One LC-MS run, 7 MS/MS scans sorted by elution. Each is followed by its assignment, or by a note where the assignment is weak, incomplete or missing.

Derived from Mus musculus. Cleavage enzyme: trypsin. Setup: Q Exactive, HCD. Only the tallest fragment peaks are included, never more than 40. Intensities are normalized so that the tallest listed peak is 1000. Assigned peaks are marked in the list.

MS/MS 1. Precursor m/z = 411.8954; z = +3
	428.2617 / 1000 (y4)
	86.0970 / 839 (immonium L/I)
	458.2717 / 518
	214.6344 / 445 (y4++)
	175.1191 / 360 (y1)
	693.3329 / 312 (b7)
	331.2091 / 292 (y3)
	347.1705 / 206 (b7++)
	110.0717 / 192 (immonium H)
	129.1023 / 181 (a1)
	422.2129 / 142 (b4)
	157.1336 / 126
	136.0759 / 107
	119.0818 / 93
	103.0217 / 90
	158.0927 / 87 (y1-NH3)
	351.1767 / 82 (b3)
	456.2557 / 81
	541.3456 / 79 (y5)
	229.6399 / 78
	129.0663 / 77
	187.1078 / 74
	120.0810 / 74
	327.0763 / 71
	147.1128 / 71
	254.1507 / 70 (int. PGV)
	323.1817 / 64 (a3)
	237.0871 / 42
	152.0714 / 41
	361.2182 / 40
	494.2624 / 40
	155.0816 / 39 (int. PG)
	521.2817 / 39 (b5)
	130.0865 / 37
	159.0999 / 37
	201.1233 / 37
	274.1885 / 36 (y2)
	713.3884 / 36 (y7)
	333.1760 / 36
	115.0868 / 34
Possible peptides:
1. [+27.9949]-KGHAVGDIPGVR (prob. 0.40)

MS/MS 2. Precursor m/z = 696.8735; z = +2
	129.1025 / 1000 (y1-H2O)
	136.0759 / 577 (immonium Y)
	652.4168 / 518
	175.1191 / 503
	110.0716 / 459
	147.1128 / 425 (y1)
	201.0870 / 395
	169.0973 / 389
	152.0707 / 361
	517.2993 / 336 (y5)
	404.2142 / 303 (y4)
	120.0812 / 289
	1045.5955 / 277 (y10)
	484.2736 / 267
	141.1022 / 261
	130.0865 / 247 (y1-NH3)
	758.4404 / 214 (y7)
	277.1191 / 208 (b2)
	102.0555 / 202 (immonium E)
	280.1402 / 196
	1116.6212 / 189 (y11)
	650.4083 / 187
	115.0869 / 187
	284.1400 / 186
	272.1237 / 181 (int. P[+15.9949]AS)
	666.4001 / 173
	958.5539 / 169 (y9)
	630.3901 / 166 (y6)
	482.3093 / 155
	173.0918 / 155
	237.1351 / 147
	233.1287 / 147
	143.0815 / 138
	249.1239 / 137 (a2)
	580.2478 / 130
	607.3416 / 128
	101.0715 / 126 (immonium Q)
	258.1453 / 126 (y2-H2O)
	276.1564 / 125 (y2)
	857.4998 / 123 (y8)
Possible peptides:
1. YP[+15.9949]ASTVQILGAEK (prob. 0.60)

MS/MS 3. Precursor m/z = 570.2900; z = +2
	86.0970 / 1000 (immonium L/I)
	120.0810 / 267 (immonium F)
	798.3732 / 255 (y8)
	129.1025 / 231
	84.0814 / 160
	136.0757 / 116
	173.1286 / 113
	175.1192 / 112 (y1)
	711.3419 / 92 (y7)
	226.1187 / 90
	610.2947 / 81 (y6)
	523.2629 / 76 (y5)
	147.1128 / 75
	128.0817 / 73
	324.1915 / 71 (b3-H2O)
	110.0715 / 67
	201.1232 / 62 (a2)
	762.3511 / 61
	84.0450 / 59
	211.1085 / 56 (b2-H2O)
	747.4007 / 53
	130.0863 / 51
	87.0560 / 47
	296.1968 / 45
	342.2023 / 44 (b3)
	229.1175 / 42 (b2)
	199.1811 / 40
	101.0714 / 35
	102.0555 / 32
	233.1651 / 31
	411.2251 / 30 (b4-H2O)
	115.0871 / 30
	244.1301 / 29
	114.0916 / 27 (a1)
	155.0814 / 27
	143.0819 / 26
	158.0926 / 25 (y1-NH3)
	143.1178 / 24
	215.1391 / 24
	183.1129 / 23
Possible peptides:
1. [+27.9949]-ISISTSGGSFR (prob. 0.80)

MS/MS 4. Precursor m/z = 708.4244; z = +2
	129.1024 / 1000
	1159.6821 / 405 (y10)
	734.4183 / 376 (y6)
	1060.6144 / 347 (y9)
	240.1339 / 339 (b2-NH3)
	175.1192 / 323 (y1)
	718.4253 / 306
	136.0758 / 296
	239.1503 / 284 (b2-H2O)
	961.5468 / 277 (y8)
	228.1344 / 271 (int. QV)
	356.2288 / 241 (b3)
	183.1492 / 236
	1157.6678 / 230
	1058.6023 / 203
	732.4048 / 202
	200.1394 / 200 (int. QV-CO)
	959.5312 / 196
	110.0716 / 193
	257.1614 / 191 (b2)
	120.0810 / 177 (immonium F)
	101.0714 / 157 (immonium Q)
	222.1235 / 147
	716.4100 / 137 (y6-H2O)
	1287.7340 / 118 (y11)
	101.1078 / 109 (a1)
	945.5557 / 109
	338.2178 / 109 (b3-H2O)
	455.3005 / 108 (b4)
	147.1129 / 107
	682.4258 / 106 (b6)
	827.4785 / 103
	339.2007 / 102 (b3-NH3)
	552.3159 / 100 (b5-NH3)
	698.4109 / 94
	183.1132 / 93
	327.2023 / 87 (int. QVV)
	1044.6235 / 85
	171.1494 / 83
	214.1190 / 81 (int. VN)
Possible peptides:
1. KQVVNIP[+15.9949]SFIVR (prob. 0.70)

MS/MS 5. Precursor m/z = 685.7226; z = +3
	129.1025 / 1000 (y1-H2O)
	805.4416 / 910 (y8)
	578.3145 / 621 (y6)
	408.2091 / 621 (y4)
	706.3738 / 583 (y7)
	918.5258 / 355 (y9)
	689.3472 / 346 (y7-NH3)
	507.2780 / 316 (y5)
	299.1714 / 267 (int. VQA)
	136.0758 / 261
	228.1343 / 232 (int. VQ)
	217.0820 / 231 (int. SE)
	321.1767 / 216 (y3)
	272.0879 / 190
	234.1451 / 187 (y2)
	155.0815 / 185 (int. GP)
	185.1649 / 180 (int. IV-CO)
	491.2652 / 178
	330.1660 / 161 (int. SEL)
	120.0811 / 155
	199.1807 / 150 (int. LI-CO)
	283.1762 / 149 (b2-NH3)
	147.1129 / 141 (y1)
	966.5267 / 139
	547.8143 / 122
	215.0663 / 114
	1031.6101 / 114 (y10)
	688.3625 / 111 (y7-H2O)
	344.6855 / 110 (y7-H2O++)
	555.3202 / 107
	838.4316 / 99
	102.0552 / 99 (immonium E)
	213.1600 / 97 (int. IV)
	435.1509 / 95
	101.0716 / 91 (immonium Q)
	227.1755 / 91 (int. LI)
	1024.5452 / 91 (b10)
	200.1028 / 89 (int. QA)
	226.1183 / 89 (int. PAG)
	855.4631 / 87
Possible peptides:
1. [+43.0058]-KKPAGPSVSELIVQAVSSSK (prob. 0.50)
2. KK[+43.0058]PAGPSVSELIVQAVSSSK (prob. 0.20)
3. K[+43.0058]KPAGPSVSELIVQAVSSSK (prob. 0.15)

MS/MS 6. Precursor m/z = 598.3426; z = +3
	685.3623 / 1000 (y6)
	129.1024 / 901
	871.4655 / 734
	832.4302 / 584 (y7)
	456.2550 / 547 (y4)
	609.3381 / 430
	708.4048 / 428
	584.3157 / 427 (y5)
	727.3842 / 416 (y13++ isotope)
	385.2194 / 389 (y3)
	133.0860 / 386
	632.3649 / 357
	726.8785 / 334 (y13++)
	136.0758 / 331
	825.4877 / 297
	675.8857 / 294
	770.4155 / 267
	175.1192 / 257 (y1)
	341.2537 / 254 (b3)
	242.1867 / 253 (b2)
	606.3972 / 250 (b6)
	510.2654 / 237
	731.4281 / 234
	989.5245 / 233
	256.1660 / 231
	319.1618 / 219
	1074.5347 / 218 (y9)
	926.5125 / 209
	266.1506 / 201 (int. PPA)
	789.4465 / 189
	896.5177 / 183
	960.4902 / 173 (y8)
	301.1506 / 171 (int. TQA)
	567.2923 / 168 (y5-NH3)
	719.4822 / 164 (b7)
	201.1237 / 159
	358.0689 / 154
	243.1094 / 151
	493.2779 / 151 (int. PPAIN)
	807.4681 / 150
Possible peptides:
1. LKVPPAINQFTQALD[-18.0106]R (prob. 0.85)

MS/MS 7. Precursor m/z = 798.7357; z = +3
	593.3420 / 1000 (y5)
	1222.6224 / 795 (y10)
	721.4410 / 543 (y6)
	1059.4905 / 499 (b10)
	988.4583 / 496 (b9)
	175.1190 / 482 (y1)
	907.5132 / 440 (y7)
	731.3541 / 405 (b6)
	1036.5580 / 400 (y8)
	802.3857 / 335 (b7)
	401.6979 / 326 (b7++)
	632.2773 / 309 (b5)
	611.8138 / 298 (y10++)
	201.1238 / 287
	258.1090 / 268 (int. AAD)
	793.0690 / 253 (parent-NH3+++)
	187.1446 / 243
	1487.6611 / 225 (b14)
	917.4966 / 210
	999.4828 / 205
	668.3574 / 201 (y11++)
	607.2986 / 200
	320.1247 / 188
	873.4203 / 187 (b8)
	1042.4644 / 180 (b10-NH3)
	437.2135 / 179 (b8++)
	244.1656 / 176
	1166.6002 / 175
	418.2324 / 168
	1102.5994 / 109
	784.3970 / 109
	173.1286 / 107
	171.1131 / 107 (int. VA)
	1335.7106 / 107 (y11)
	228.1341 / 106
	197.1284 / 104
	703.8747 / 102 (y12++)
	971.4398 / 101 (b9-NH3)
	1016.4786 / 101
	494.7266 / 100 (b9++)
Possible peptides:
1. [+43.0058]-RMATEVAADALGEEWKGYVVR (prob. 0.65)